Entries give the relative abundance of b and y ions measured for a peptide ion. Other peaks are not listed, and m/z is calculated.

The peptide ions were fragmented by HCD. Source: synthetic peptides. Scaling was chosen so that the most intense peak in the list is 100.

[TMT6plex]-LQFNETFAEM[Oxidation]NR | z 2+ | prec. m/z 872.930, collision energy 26
175.119 / 33 y1 | 289.162 / 13 y2 | 343.254 / 100 b1 | 436.197 / 31 y3 | 471.313 / 70 b2 |
565.240 / 5 y4 | 618.381 / 31 b3 | 636.277 / 11 y5 | 732.424 / 24 b4 | 783.345 / 9 y6 |
861.467 / 45 b5 | 884.393 / 25 y7 | 962.514 / 32 b6 | 1109.583 / 29 b7 | 1127.479 / 18 y9 |
1180.620 / 28 b8 | 1274.547 / 18 y10 | 1309.663 / 49 b9 | 1402.606 / 30 y11 | 1456.698 / 4 b10 |
1570.741 / 6 b11

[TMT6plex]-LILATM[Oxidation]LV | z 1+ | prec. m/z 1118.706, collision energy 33
343.254 / 67 b1 | 456.338 / 98 b2 | 569.422 / 100 b3 | 640.460 / 94 b4 | 741.507 / 66 b5 |
888.543 / 21 b6 | 1001.627 / 15 b7

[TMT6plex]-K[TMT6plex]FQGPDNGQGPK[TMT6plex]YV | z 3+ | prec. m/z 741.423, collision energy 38
118.086 / 6 y1 | 281.150 / 5 y2 | 294.218 / 26 b1++ | 367.752 / 15 b2++ | 431.781 / 43 b3++ |
460.292 / 34 b4++ | 508.818 / 5 b5++ | 566.332 / 100 b6++ | 587.428 / 39 b1 | 623.353 / 42 b7++ |
651.864 / 32 b8++ | 715.893 / 25 b9++ | 734.497 / 16 b2 | 735.460 / 45 y4 | 744.404 / 22 b10++ |
792.482 / 69 y5 | 862.555 / 23 b3 | 919.577 / 12 b4 | 920.540 / 13 y6 | 977.562 / 23 y7 |
1091.605 / 21 y8 | 1131.656 / 11 b6 | 1245.699 / 5 b7 | 1303.684 / 9 y10 | 1430.779 / 5 b9

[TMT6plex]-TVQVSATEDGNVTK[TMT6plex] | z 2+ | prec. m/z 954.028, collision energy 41
331.218 / 77 b1 | 376.276 / 41 y1 | 430.286 / 56 b2 | 477.323 / 42 y2 | 558.345 / 100 b3 |
576.392 / 12 y3 | 657.413 / 30 b4 | 690.435 / 5 y4 | 744.445 / 24 b5 | 747.456 / 31 y5 |
815.482 / 11 b6 | 862.483 / 8 y6 | 916.530 / 6 b7 | 991.526 / 5 y7 | 1045.573 / 3 b8 |
1092.573 / 5 y8 | 1160.600 / 8 b9 | 1163.611 / 3 y9 | 1217.621 / 2 b10 | 1250.643 / 6 y10 |
1331.664 / 6 b11 | 1349.711 / 3 y11 | 1430.732 / 1 b12